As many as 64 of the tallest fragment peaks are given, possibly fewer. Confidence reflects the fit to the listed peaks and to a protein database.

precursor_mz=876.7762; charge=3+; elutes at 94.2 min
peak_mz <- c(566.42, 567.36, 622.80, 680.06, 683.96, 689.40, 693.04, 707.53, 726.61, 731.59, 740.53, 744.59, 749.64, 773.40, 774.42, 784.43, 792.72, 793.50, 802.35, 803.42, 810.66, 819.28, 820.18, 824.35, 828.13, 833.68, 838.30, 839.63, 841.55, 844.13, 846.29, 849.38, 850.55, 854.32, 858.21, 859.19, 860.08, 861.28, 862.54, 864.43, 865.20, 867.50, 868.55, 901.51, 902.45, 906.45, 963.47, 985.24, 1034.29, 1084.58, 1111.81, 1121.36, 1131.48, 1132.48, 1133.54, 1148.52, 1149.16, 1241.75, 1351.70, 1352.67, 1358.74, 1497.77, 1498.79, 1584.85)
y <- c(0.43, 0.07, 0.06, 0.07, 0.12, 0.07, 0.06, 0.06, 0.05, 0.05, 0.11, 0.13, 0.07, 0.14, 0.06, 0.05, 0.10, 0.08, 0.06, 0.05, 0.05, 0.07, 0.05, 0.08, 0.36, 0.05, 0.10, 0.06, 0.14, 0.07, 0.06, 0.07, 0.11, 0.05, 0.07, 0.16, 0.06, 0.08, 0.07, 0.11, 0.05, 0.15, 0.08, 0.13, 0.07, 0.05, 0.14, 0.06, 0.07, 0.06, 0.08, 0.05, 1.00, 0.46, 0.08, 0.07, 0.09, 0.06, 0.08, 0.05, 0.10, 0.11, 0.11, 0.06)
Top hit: VIDSC(+71.04)ALKPDIASLPAGDETEVGEK
P(correct): 35%
Neutral mass: 2627.307 Da
Fragment annotation: y11 (1131.48), y11 isotope (1132.48), y11++ (566.42), y9 (963.47), b7 (773.40), b8 (901.51), b13-H2O++ (683.96), b14-H2O++ (740.53), y17++ (864.43), y15-NH3 (1498.79), b14 (1497.77), b8 isotope (902.45), b22++ (1148.52), y12++ (622.80), y19++ (985.24), b24++ (1241.75), y8 (906.45), b16++ (833.68)

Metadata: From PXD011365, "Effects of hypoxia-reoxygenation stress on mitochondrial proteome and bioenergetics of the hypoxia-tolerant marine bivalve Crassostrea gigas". Source organism: Magallana gigas. Conditions of this sample: material: gill mitochondria; extract: phosphoprotein-enriched mitochondrial proteins. Peptides were generated by digestion with trypsin. Fragmentation was carried out by CID. Fragment masses are of low resolution, good to about 0.5 m/z.